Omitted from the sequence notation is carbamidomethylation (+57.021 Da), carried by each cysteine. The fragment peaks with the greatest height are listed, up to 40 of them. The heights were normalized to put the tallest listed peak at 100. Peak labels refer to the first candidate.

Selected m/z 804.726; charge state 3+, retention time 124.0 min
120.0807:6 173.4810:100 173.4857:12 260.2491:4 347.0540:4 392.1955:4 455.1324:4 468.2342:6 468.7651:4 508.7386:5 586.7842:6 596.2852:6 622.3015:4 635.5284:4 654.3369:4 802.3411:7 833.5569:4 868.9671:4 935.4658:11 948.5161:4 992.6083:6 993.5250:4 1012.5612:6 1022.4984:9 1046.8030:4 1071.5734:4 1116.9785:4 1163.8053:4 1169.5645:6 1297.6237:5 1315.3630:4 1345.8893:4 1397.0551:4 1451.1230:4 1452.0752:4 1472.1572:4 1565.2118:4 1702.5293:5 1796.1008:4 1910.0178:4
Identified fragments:
ion	m/z
y3	392.20
y5	596.29
y8	935.47
y8(2+)	468.23
y9	1022.50
y10	1169.56
y12	1297.62
b7	802.34
immonium F	120.08
Likeliest peptide: NACDVELLTVGAFSPLEGFMNK (high)
PTMs: only the fixed ones
Monoisotopic mass: 2411.1501 Da
Backbone bonds with an ion: 7 of 21
Protein: sulfate adenylyltransferase (CHLRE_03g203850v5, A0A2K3DZ59)
Taxon: Chlamydomonas reinhardtii
Neutral mass: 2411.156 Da

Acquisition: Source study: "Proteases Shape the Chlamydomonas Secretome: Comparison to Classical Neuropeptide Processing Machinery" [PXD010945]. The biological material was derived from Chlamydomonas reinhardtii. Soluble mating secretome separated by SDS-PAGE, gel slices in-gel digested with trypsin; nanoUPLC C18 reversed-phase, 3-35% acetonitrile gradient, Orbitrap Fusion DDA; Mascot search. The proteins underwent trypsin digestion. The peptide ions were fragmented by HCD; the mass spectrometer was Orbitrap Fusion.